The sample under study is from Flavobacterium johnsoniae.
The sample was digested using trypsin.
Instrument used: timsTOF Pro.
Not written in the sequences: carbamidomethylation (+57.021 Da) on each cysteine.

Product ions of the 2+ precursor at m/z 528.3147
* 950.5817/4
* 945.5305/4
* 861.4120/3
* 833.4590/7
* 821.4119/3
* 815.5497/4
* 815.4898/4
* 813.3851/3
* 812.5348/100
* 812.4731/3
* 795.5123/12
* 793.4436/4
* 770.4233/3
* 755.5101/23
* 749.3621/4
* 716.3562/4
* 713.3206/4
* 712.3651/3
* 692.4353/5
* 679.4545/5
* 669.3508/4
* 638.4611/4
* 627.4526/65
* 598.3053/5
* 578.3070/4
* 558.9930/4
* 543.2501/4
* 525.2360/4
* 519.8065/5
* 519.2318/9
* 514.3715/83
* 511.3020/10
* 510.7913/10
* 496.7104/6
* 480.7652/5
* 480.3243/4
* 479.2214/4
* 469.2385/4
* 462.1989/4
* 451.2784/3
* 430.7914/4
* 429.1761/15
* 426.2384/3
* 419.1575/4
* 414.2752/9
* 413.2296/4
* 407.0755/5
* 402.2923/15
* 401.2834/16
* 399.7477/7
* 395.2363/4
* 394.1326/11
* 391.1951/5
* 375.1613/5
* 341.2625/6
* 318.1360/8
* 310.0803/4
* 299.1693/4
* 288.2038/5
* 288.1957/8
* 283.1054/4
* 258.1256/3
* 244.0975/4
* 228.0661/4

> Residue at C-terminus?
R, arginine.

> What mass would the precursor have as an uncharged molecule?
1054.615 Da, the result of (m/z minus 1.00728) times 2.

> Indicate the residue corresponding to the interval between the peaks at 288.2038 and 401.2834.
With a residue mass of 113.0841, leucine or isoleucine (L/I) matches the gap of 113.0796.

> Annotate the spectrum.
244.0975 = b2; 283.1054 = b3-H2O; 288.2038 = y2; 299.1693 = GQI internal; 401.2834 = y3; 429.1761 = b4; 514.3715 = y4; 519.8065 = prec-NH3++; 525.2360 = b5-NH3; 627.4526 = y5; 755.5101 = y6; 795.5123 = y7-NH3; 812.5348 = y7

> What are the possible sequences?
DQGQILLLR
Certainty: firm
Also possible: none

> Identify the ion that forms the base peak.
What appears at m/z 812.5348 is y7, namely the last 7 residues (GQILLLR), charge 1+.

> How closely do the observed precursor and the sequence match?
Computed m/z 528.3140, giving +1.3 ppm error.

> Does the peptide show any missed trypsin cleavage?
None were missed.

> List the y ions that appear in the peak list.
y2, y3, y4, y5, y6 and y7.